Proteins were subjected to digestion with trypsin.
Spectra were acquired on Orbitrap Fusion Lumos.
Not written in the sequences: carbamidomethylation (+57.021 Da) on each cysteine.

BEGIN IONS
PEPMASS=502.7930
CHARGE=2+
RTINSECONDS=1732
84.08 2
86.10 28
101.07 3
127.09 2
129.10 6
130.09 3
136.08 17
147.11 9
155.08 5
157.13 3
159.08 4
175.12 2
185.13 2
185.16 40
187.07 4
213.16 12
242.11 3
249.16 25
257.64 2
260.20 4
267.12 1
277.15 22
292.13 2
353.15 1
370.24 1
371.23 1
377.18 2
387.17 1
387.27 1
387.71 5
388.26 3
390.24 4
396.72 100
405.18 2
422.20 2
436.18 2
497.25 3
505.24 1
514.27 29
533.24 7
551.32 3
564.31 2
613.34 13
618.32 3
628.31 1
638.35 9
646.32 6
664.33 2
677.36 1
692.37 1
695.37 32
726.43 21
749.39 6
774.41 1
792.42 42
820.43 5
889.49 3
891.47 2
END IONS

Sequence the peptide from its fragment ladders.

Taking the precursor at m/z 502.7930 with its charge of 2+, we get a neutral mass of 1003.571 Da.

y-ion ladder, read starting at the C-terminus, from H2O plus a proton (19.018):
y1 147.11: +128.09 = K
y2 260.20: +113.09 = L/I
y3 388.26: +128.06 = Q
y4 551.32: +163.06 = Y
y5 638.35: +87.03 = S
y6 695.37: +57.02 = G
y7 792.42: +97.05 = P
MH+ - last y ion: 212.16 = a gap that fits L/I + V (order open)

From these steps alone: <212.16>PGSYQLK. Leu and Ile weigh the same, so both are written L.

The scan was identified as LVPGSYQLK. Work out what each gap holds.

LV accounts for the 212.16 gap (calc. 212.152).
The whole peptide comes to 1003.570 Da, against 1003.571 measured.

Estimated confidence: almost certain, 99%
Fragment annotation:
84.08	immonium K-NH3
86.10	immonium L/I
101.07	immonium Q
127.09	internal PG-CO
129.10	y1-H2O
130.09	y1-NH3
136.08	immonium Y
147.11	y1
155.08	internal PG
185.16	a2
213.16	b2
242.11	internal PGS
260.20	y2
292.13	internal YQ
370.24	y3-H2O
371.23	y3-NH3
387.71	y7-H2O²⁺
388.26	y3
396.72	y7²⁺
405.18	internal PGSY
436.18	internal GSYQ
533.24	internal PGSYQ
551.32	y4
638.35	y5
646.32	internal PGSYQL
677.36	y6-H2O
695.37	y6
774.41	y7-H2O
792.42	y7
Further peaks fit a co-eluting peptide: LYIVPNQR [z=2] - y1 175.12, b2 277.15, b3 390.24, y4 514.27, y5 613.34, y6 726.43, y7 889.49